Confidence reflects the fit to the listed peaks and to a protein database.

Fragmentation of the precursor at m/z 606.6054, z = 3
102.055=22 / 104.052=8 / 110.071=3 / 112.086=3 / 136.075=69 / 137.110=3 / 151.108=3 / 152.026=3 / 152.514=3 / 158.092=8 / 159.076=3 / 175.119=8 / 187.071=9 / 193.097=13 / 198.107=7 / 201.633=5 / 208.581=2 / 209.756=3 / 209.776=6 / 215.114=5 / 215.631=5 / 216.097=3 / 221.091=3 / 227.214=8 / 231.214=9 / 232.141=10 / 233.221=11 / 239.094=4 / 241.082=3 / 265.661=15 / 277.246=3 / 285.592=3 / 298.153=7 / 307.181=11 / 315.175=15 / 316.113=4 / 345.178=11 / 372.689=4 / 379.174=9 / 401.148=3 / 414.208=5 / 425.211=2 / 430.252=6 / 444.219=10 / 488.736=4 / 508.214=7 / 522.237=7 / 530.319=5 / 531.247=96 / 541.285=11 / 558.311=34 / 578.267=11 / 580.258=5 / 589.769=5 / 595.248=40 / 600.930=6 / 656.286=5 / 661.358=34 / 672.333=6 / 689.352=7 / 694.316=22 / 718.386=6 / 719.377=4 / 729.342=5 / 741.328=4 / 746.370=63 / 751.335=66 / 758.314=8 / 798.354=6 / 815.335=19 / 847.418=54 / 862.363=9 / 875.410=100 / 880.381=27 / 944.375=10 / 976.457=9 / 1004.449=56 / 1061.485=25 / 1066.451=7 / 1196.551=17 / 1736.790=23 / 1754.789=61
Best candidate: [iTRAQ4plex]-REQMGEEGYSQM[Oxidation]GR (99%)
Calculated monoisotopic mass: 1816.7954 Da; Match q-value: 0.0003; Organism: Triticum aestivum; Order not shown by the fragments: Y9-S10
Fragment assignments:
- imm(E), 102.055
- imm(M), 104.052
- imm(R-NH3), 112.086
- imm(Y), 136.075
- b1++, 151.108
- y1-NH3, 158.092
- internal-GE-CO, 159.076
- y1, 175.119
- internal-GE, 187.071
- internal-GY-CO, 193.097
- y2-NH3, 215.114
- b2++, 215.631
- internal-SQ, 216.097
- internal-GY, 221.091
- y2, 232.141
- y3-CH4SO, 315.175
- internal-GEE, 316.113
- b4++, 345.178
- y3, 379.174
- b2, 430.252
- b8-H2O++, 522.237
- a3, 530.319
- b8++, 531.247
- b3-NH3, 541.285
- b3, 558.311
- precursor-NH3+++, 600.930
- b10++, 656.286
- a4, 661.358
- b4-NH3, 672.333
- b4, 689.352
- b5-NH3, 729.342
- b5, 746.370
- a6, 847.418
- b6, 875.410
- a7, 976.457
- b7, 1004.449
- b8, 1061.485

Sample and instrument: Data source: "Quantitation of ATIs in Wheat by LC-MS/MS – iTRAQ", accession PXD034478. Species listed for the study: Triticum aestivum and Triticum turgidum subsp. durum. Sample details: material: wholemeal flour (grain); extract: total extractable protein (50% 1-propanol, Tris-HCl, DTT), tryptic peptides; itraq mix: control cultivar (114, 116) and ATI-silenced line (115, 117). The proteins underwent trypsin digestion. The data come from Q Exactive HF.